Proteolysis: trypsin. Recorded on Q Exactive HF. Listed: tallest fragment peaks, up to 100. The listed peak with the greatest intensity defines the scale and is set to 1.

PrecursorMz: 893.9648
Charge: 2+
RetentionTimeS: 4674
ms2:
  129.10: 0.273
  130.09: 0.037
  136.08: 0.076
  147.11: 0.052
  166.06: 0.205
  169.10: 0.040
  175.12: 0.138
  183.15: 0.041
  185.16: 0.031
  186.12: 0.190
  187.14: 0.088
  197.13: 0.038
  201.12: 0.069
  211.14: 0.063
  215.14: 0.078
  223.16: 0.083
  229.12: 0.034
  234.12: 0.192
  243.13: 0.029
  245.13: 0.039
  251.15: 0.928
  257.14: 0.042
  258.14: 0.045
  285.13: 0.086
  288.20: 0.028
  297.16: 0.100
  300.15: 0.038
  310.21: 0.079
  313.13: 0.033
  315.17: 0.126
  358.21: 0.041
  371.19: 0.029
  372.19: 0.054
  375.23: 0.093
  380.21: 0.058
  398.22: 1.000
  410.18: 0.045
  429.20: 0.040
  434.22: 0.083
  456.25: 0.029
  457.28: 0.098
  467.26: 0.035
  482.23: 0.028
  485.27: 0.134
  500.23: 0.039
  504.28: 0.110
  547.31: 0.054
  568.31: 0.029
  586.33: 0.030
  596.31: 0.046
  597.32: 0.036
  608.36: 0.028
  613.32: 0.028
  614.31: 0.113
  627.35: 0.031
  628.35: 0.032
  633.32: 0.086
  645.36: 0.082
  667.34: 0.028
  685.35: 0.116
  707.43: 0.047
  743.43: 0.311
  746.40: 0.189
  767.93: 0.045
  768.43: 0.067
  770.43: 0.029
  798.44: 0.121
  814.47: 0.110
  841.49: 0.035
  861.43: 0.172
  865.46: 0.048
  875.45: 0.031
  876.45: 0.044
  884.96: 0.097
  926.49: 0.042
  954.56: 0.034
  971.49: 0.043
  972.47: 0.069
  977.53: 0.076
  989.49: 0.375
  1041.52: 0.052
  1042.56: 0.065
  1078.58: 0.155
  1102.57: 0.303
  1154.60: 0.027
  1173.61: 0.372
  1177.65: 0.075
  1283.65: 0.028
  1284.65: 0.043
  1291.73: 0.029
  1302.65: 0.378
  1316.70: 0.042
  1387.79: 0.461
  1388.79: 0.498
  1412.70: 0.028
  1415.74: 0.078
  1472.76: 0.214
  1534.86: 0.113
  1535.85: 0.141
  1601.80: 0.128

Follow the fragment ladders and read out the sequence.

The precursor has m/z 893.9648 and charge 2+, which gives a neutral mass of 1785.915 Da.

y-ion series, C-terminus onward, starting at 19.018 (water plus a proton):
y1 175.12: +156.10 = R
y2 288.20: +113.08 = L/I
y3 375.23: +87.03 = S
y4 504.28: +129.05 = E
y5 633.32: +129.04 = E
y6 746.40: +113.08 = L/I
y7 861.43: +115.03 = D
y8 989.49: +128.06 = Q
y9 1102.57: +113.08 = L/I
y10 1173.61: +71.04 = A
y11 1302.65: +129.04 = E
y12 1415.74: +113.09 = L/I
y13 1472.76: +57.02 = G
y14 1601.80: +129.04 = E
Spacing between the final y ion and MH+: 185.12 = a mass that would fit G + K

b fragments, read from the N-terminus, starting with one proton (1.007):
b2 186.12: +185.11 = a mass that would fit G + K
b3 315.17: +129.05 = E
b4 372.19: +57.02 = G
b5 485.27: +113.08 = L/I
b6 614.31: +129.04 = E
b7 685.35: +71.04 = A
b8 798.44: +113.09 = L/I
b9 926.49: +128.05 = Q
b10 1041.52: +115.03 = D
b11 1154.60: +113.08 = L/I
b12 1283.65: +129.05 = E
b13 1412.70: +129.05 = E
Interval from the last b ion to the full peptide (MH+ less H2O): 356.21 = a stretch that the mass alone does not identify

Putting the steps together: {185.11}EGLEALQDLEESLR. This is not a full sequence. L is written for L/I.

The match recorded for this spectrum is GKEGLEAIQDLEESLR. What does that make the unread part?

Gap 185.11 -> GK (185.116)
Whole peptide: calculated 1785.911 Da, measured 1785.915.

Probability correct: 99%
Fragment ions: y11 1302.65 | y8 989.49 | y10 1173.61 | y9 1102.57 | y13 1472.76 | b2 186.12 | y6 746.40 | y7 861.43 | y1 175.12 | b5 485.27 | y14 1601.80 | b3 315.17 | b8 798.44 | b7 685.35 | b6 614.31 | y4 504.28 | b3-H2O 297.16 | a5 457.28 | prec-H2O^2 884.96 | y3 375.23 | y5 633.32 | y12 1415.74 | y8-NH3 972.47 | b4 372.19 | b10 1041.52 | y15^2 865.46 | b6-H2O 596.31 | y8-H2O 971.49 | y11-H2O 1284.65 | b9 926.49 | y3-NH3 358.21 | int(EGLE) 429.20 | b2-NH3 169.10 | int(EGL) 300.15 | b5-H2O 467.26 | int(GLEA) 371.19 | b12 1283.65 | b7-H2O 667.34 | b13 1412.70 | y2 288.20 | b11 1154.60
Looks chimeric with: IHFPLVTYAPVISAEK/2 at m/z 893.00, with y1 147.11 | b2 251.15 | b3 398.22 | y4 434.22 | y5 547.31 | b5 608.36 | y7 743.43 | y8 814.47 | y9 977.53 | y10 1078.58 | y11 1177.65 | y13 1387.79 | y14 1534.86